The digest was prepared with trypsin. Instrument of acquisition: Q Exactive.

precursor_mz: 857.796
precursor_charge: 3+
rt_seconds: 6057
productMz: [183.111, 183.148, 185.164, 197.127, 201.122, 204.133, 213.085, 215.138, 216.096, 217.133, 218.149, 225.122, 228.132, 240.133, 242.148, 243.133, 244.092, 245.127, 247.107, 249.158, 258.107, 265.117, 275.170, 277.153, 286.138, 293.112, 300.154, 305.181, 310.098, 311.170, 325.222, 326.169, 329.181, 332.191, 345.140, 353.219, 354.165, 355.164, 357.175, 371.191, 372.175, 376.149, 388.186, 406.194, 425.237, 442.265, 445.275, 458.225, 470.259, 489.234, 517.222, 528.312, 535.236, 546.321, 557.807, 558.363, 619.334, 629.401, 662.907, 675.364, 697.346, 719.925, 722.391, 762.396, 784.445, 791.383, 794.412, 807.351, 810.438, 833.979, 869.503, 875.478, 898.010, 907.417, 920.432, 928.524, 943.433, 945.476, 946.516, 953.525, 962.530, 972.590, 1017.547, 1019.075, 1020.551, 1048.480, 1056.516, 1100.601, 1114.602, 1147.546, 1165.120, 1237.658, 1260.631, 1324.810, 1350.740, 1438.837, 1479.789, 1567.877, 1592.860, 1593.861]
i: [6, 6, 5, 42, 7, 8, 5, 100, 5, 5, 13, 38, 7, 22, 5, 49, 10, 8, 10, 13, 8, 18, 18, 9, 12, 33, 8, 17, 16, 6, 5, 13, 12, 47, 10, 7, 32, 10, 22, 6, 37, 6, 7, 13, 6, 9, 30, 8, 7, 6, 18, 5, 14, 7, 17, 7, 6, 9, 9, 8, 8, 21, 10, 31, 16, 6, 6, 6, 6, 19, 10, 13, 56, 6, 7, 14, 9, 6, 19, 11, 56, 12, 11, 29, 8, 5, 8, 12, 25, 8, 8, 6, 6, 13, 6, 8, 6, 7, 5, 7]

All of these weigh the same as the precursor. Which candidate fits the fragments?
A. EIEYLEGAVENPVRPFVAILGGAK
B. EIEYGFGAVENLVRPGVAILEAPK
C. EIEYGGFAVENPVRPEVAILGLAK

Result: A, EIEYLEGAVENPVRPFVAILGGAK. Tally of matched b and y ions: 23 for A, 6 for B and 7 for C.

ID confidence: confident
Labelled peaks: internal PV = 197.127 | y2-17 = 201.122 | a2 = 215.138 | internal EN-28 = 216.096 | internal PF-28 = 217.133 | y2 = 218.149 | b2-18 = 225.122 | internal GAV = 228.132 | b2 = 243.133 | internal EN = 244.092 | internal PF = 245.127 | internal YL-28 = 249.158 | internal EGA = 258.107 | internal EY-28 = 265.117 | y3 = 275.170 | internal YL = 277.153 | internal EY = 293.112 | internal LEG = 300.154 | internal NPV = 311.170 | y4 = 332.191 | b3-18 = 354.165 | internal EGAV = 357.175 | internal LEGA = 371.191 | b3 = 372.175 | internal IEY-18 = 388.186 | internal IEY = 406.194 | y5 = 445.275 | b4-18 = 517.222 | internal PFVAI = 528.312 | b4 = 535.236 | y6 = 558.363 | y7 = 629.401 | y13(2+) = 662.907 | y14(2+) = 719.925 | y15(2+) = 784.445 | b14-18(2+) = 791.383 | y16(2+) = 833.979 | y17(2+) = 869.503 | y18(2+) = 898.010 | y19-18(2+) = 953.525 | y19(2+) = 962.530 | y10 = 972.590 | y20(2+) = 1019.075 | y21(2+) = 1100.601 | y22(2+) = 1165.120 | y13 = 1324.810 | y14 = 1438.837 | y15 = 1567.877